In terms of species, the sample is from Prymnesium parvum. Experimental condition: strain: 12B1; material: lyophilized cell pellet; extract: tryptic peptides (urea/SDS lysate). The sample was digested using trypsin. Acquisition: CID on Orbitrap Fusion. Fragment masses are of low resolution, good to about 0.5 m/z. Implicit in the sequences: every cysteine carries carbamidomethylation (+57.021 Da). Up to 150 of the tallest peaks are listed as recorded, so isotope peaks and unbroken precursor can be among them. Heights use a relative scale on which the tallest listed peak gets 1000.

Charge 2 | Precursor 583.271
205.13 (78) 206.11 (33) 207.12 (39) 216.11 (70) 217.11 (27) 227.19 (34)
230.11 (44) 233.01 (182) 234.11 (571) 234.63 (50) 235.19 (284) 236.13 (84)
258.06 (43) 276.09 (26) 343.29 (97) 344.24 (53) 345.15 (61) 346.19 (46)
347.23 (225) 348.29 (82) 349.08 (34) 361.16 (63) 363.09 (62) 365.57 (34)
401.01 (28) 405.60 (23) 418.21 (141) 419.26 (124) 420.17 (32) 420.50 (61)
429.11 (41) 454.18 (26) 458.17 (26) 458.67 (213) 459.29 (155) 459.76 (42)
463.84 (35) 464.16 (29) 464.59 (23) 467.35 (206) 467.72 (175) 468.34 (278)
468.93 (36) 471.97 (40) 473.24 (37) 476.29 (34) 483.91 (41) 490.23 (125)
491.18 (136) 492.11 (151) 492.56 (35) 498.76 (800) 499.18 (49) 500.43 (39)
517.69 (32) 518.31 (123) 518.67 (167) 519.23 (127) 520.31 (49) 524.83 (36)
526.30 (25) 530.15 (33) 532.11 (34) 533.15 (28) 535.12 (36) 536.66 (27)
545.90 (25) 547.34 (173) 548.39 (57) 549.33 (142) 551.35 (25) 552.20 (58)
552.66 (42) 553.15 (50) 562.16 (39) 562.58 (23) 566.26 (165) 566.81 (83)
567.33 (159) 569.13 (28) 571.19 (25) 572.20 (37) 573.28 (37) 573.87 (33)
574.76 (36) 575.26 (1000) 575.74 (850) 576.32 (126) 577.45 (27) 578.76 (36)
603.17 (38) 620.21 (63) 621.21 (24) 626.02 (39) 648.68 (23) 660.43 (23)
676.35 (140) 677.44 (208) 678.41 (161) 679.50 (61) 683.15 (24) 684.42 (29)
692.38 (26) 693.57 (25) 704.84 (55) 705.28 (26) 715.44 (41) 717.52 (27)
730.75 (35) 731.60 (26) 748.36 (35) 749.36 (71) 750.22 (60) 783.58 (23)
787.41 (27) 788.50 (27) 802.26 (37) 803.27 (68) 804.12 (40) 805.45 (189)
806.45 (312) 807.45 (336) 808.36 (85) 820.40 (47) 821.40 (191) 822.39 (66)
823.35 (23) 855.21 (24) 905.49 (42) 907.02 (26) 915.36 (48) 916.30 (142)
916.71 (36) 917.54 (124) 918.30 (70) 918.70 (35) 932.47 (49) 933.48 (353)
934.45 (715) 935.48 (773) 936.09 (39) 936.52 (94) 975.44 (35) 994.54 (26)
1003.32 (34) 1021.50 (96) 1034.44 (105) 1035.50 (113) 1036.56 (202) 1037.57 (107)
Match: MTQEEEAISK
Confidence: near certain
Competing matches: none found
Modified residues: none
Elemental formula: C47H80N12O20S
Calculated monoisotopic mass: 1164.5333 Da
Matched intensity: 18%
Source protein: NmrA-like domain-containing protein (AB1Y20_003022, A0AB34JDD6)
Residues: 295-304
Order not shown by the fragments: S9-K10
Matched peaks:
234.11: y2
347.23: y3
418.21: y4
547.34: y5
676.35: y6
805.45: y7
933.48: y8
467.35: y8++
1034.44: y9
233.01: b2
361.16: b3
490.23: b4
748.36: b6
932.47: b8
787.41: y7-H2O
473.24: b4-NH3
802.26: b7-NH3
205.13: a2
548.39: y5 isotope